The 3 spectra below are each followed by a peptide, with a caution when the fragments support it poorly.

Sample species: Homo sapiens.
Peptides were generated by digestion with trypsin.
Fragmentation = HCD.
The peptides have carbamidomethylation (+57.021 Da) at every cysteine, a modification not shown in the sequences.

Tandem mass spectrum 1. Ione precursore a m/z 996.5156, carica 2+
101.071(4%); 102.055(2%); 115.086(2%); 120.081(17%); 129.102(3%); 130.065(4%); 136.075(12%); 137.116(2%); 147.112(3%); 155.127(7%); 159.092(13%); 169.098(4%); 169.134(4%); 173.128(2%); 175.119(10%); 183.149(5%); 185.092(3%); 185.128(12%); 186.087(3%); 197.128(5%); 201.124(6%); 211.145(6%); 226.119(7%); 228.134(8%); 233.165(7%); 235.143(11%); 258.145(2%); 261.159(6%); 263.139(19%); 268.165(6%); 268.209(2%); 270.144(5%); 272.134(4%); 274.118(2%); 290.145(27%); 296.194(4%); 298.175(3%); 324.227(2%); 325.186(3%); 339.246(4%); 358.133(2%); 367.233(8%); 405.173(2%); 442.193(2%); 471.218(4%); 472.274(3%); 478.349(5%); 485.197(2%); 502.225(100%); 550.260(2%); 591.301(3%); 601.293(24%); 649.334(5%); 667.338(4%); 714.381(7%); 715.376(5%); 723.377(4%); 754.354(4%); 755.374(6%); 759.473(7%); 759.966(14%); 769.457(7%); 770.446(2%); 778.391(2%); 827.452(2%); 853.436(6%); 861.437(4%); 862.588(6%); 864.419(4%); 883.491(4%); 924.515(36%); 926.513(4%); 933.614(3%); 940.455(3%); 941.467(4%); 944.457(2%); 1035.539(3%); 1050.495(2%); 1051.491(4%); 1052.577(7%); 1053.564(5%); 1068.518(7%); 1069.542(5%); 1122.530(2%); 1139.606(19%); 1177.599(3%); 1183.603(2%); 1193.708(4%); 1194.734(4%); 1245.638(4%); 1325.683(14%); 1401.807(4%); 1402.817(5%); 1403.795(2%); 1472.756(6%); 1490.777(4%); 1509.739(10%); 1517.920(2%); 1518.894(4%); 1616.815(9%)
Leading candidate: VYIGSFWSQPLLVPDN(deam)R [very high]
Ions assigned: 175.119 = y1; 290.145 = y2; 405.173 = y3; 502.225 = y4; 601.293 = y5; 714.381 = y6; 924.515 = y8; 1052.577 = y9; 1139.606 = y10; 1325.683 = y11; 1472.756 = y12; 1616.815 = y14; 263.139 = b2; 667.338 = b6; 940.455 = b8; 1068.518 = b9; 272.134 = y2-H2O; 485.197 = y4-NH3; 1035.539 = y9-NH3; 649.334 = b6-H2O; 1050.495 = b9-H2O; 1051.491 = b9-NH3; 235.143 = a2; 169.134 = int. VP-CO; 183.149 = int. PL-CO; 197.128 = int. VP; 211.145 = int. PL; 226.119 = int. QP; 258.145 = int. IGS; 274.118 = int. WS; 324.227 = int. PLL; 101.071 = Q immonium; 120.081 = F immonium; 136.075 = Y immonium; 159.092 = W immonium

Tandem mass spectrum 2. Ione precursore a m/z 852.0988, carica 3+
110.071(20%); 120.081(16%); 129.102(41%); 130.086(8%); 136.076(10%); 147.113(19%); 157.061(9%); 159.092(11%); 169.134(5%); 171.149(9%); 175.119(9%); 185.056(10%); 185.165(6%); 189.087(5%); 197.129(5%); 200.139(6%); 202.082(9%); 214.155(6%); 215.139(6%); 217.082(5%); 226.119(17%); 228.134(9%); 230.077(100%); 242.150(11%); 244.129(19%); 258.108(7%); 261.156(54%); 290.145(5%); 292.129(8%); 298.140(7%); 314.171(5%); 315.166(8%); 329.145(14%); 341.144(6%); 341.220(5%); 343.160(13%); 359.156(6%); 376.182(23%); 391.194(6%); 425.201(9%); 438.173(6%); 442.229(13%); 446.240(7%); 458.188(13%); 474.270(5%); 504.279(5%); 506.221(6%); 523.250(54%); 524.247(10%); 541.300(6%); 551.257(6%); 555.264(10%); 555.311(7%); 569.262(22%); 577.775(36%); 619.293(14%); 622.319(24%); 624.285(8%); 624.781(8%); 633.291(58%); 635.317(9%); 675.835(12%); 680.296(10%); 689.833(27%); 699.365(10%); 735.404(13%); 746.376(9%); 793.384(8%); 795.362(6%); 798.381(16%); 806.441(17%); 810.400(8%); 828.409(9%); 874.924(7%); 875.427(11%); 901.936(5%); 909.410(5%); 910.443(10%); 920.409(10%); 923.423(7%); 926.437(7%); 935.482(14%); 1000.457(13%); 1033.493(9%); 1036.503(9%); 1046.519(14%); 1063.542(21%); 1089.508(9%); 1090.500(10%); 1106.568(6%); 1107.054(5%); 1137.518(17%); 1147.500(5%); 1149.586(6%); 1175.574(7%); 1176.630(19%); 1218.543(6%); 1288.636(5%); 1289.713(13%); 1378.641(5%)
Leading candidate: N(deam)NIDKLEGDHQLIQEALVFDNK [low] or NN(deam)IDKLEGDHQLIQEALVFDNK [low]
Ions assigned, assuming the first: 147.113 = y1; 261.156 = y2; 376.182 = y3; 523.250 = y4; 622.319 = y5; 735.404 = y6; 806.441 = y7; 935.482 = y8; 1063.542 = y9; 1176.630 = y10; 1289.713 = y11; 1106.568 = y19²⁺; 230.077 = b2; 343.160 = b3; 458.188 = b4; 699.365 = b6; 828.409 = b7; 1000.457 = b9; 1137.518 = b10; 569.262 = b10²⁺; 633.291 = b11²⁺; 689.833 = b12²⁺; 746.376 = b13²⁺; 810.400 = b14²⁺; 874.924 = b15²⁺; 910.443 = b16²⁺; 129.102 = y1-H2O; 130.086 = y1-NH3; 244.129 = y2-NH3; 359.156 = y3-NH3; 506.221 = y4-NH3; 1046.519 = y9-NH3; 624.285 = b11-H2O²⁺; 624.781 = b11-NH3²⁺; 901.936 = b16-NH3²⁺; 202.082 = a2; 315.166 = a3; 200.139 = int. NI-CO; 214.155 = int. QL-CO; 228.134 = int. NI; 242.150 = int. QL; 258.108 = int. QE; 314.171 = int. EAL; 329.145 = int. QEA; 438.173 = int. GDHQ; 442.229 = int. IQEA; 110.071 = H immonium; 120.081 = F immonium; 875.427 = b15²⁺ 13C

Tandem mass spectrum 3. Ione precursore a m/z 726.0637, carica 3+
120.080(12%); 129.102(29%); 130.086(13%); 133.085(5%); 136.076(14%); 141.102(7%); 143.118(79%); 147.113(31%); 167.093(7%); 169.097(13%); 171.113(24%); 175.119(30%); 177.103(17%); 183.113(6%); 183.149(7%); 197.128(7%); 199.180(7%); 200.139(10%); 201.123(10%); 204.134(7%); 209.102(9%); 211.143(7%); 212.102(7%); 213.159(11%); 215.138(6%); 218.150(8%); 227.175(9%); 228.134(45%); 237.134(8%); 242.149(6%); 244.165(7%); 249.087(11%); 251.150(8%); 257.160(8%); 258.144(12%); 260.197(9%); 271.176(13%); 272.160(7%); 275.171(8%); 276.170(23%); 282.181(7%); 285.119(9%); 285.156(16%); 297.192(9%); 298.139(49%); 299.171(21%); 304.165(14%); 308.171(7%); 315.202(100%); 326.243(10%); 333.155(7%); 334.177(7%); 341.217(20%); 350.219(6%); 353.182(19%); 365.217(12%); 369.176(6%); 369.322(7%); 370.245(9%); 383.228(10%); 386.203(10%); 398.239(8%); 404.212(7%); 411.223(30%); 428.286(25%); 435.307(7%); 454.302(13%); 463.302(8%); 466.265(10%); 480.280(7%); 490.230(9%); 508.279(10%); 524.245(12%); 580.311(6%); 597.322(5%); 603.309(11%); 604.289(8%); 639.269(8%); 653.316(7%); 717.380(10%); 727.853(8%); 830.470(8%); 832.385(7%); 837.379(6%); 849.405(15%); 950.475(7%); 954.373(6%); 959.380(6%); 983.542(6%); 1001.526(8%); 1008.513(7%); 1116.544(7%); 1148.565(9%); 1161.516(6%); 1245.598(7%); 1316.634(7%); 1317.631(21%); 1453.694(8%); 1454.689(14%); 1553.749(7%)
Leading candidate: GLGAVILVHAEN(deam)GDLIAQEQK [moderate] or GLGAVILVHAENGDLIAQ(deam)EQK [very low]
Ions assigned, assuming the first: 147.113 = y1; 275.171 = y2; 404.212 = y3; 603.309 = y5; 1001.526 = y9; 1116.544 = y10; 1245.598 = y11; 1316.634 = y12; 1453.694 = y13; 171.113 = b2; 228.134 = b3; 299.171 = b4; 398.239 = b5; 129.102 = y1-H2O; 130.086 = y1-NH3; 257.160 = y2-H2O; 258.144 = y2-NH3; 386.203 = y3-H2O; 143.118 = a2; 200.139 = a3; 271.176 = a4; 370.245 = a5; 242.149 = int. LGA; 308.171 = int. VHA; 326.243 = int. VIL; 341.217 = int. LGAV; 350.219 = int. LVH; 463.302 = int. ILVH; 1454.689 = y13 13C